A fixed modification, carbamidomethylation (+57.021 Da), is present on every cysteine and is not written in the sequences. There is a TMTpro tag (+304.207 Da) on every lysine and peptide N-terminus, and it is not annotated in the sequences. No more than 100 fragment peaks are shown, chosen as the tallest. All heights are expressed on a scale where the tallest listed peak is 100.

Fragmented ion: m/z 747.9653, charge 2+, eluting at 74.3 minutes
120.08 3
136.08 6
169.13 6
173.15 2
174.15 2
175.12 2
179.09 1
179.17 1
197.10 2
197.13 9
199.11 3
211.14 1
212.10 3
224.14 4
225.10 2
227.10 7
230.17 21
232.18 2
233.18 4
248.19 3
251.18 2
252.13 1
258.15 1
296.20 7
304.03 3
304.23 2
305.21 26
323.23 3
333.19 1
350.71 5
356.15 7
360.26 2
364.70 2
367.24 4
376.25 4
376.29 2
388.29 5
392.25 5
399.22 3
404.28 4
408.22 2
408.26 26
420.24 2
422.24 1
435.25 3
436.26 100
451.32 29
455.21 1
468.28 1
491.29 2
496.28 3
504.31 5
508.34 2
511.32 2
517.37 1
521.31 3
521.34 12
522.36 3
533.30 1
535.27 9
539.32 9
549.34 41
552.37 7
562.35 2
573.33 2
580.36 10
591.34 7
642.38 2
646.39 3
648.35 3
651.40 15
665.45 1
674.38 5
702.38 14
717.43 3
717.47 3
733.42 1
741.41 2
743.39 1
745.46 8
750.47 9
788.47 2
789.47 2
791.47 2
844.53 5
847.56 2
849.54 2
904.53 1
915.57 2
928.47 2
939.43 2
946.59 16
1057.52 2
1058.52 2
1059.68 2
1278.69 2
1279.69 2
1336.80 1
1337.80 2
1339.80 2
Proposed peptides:
  MIPVVAEK (confidence 99%)
Formula: C56[13C]14H121N11[15N]4O17S
Monoisotopic mass: 1493.9137 Da
Precursor mass error: +1.6 ppm
Bond coverage: 7 of 7
From protein: Carboxylesterase 1D (Ces1d, P16303)
Position in protein: 393-400
Neutral mass: 1493.916 Da
Peaks accounted for:
ion	m/z
internal PV-28	169.13
internal PV	197.13
internal IP	211.14
internal PVV	296.20
cleaved tag	305.21
internal PVVA	367.24
a1	408.26
b1	436.26
y1	451.32
internal PVVAE	496.28
a2	521.34
b2	549.34
y2-18	562.35
y2	580.36
b3	646.39
y3	651.40
a4	717.47
b4	745.46
y4	750.47
b5	844.53
y5	849.54
b6	915.57
y6	946.59
y7	1059.68

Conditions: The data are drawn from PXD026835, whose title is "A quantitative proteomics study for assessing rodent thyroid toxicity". The origin of the sample is Rattus norvegicus. Male Wistar rats were fed the direct thyroid toxicant propylthiouracil or the indirect toxicant phenytoin at two doses for 2 or 4 weeks, or 4 weeks plus 2 weeks recovery, with vehicle-diet controls, to study thyroid toxicity by multi-omics. Liver and thyroid proteomes were measured in TMTpro 16-plex mixes, each combining treatment groups, controls and a pooled reference. The runs here are the two fractions of one liver TMT mix. Digestion enzyme: trypsin. Mass spectrometer Q Exactive HF, fragmentation HCD.